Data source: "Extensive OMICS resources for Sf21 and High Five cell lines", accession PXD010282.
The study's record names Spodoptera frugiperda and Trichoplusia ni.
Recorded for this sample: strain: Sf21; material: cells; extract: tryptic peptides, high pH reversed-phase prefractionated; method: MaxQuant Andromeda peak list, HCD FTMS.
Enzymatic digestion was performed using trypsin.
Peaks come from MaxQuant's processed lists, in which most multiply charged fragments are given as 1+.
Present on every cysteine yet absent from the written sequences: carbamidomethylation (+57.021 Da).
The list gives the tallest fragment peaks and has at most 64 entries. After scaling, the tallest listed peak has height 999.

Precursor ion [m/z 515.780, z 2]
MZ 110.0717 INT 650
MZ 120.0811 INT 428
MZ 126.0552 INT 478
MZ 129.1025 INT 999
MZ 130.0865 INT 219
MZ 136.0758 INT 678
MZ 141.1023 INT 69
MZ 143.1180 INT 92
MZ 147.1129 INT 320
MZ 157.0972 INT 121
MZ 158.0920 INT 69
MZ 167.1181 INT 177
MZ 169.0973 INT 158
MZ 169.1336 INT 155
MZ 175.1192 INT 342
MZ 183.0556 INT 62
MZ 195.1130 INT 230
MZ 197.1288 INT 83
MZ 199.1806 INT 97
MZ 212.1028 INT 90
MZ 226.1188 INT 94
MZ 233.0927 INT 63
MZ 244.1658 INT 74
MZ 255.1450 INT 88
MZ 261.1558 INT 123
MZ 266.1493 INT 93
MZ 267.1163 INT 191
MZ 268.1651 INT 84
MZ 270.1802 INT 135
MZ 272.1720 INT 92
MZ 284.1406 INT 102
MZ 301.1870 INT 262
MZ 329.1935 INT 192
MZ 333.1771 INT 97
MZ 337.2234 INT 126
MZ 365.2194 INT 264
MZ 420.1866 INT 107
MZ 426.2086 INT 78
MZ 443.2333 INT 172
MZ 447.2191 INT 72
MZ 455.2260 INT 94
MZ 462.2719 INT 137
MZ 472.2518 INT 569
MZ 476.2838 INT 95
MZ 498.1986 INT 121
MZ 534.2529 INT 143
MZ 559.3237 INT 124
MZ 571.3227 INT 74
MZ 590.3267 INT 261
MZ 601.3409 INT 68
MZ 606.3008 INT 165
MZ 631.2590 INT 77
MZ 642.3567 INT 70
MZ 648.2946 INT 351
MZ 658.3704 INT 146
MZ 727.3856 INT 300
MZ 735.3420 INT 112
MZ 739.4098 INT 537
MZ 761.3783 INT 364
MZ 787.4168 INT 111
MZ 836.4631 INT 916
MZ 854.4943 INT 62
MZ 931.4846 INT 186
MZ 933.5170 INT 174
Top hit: VGIINSNGEK - 99%
Molecular formula: C43H75N13O16
Intensity explained: 23%
Bond coverage: 8 of 9
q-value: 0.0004
Observed mass: 1029.545 Da
What each peak is: 147.1129: y1 +K; 333.1771: y3 +GE; 447.2191: y4 +N; 534.2529: y5 +S; 648.2946: y6 +N; 761.3783: y7 +I; 931.4846: y9 +GI; 157.0972: b2 +VG; 270.1802: b3 +I; 130.0865: y1-NH3; 129.1025: a2